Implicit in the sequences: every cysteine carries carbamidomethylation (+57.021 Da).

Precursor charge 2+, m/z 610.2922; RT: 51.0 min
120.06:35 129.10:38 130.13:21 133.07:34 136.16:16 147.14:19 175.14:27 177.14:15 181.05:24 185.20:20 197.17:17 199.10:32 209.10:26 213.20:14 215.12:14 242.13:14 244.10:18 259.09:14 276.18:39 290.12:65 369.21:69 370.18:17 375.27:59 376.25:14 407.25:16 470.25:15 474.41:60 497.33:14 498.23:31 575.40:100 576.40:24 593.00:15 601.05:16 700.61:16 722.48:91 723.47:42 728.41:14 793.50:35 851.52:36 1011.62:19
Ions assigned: 120.06 [Imm-F], 175.14 [y1], 181.05 [a2], 209.10 [b2], 276.18 [y2], 369.21 [b3], 370.18 [b3 13C], 375.27 [y3], 376.25 [y3 13C], 470.25 [a4], 474.41 [y4], 497.33 [y8-H2O 2+], 498.23 [b4], 575.40 [y5], 576.40 [y5 13C], 722.48 [y6], 723.47 [y6 13C], 728.41 [b6-H2O], 851.52 [y7], 1011.62 [y8]
Possible sequences:
1) [-17.0265]-QPCEFTVVTR: 99%
Theoretical neutral mass: 1218.5703 Da
Precursor error: -0.4 ppm
Cleavages seen: 8 of 9
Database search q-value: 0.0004
Organism: Exaiptasia diaphana
Neutral mass: 1218.570 Da
Order not fixed by the main ion series: Q1-P2

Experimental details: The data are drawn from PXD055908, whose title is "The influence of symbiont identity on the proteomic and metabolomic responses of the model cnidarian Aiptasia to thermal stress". Species sampled: Exaiptasia diaphana. Recorded for this sample: material: host tissue fraction (symbionts removed). The peptides come from proteins digested with trypsin. The measurements used Orbitrap Fusion Lumos as the mass spectrometer and HCD for fragmentation. Fragment m/z values are accurate only to about 0.5.